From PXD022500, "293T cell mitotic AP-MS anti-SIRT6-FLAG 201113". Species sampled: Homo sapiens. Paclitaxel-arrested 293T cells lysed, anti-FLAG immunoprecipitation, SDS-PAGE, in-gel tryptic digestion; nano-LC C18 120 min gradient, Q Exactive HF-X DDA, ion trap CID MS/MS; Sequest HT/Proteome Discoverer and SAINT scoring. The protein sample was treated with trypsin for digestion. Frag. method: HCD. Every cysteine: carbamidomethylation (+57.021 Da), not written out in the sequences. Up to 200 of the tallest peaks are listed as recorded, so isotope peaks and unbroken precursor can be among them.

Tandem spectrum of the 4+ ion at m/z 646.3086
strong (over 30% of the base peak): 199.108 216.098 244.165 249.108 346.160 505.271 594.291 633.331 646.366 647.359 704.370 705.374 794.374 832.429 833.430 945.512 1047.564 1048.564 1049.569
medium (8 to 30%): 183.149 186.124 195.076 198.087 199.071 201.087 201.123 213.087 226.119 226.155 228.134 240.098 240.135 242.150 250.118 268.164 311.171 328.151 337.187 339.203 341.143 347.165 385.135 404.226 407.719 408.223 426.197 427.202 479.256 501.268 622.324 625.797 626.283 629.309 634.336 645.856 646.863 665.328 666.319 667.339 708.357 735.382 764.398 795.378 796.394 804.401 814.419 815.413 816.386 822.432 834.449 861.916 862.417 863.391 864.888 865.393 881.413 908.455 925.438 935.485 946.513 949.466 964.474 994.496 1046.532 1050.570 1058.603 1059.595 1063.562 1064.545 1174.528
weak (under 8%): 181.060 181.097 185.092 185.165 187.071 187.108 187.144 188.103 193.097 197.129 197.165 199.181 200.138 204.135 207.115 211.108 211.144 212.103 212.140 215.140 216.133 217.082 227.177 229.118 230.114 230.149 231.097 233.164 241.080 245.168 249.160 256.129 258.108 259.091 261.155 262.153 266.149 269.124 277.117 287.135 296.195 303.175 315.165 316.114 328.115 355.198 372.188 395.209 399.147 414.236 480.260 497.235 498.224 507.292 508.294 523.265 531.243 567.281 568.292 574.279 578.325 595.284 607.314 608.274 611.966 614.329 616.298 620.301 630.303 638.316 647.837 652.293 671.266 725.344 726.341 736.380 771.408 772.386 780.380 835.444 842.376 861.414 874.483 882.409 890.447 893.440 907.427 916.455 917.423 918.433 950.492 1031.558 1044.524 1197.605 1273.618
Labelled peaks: 249.108 y2+ +TE; 346.160 y3+ +P; 268.164 b3+ +VAP; 339.203 b4+ +A; 507.292 b6+ +PA; 578.325 b7+ +A; 764.398 b9+ +AD; 964.474 b11+ +AE; 231.097 y2-H2O+; 328.151 y3-H2O+; 347.165 y3+ isotope
Top candidate: VAPAPAAADAEVEQTDAESKDAVPTE, 90%
Molecular formula: C108H172N28O45
Source protein: A-kinase anchor protein 8 (AKAP8, O43823)
Position in protein: 667-692
Protein's organism: Homo sapiens
Measured neutral mass: 2581.205 Da
Residues whose order the peaks leave open: V1-P3, P5-A6, A8-D9, A10-E11, V12-V23, T25-E26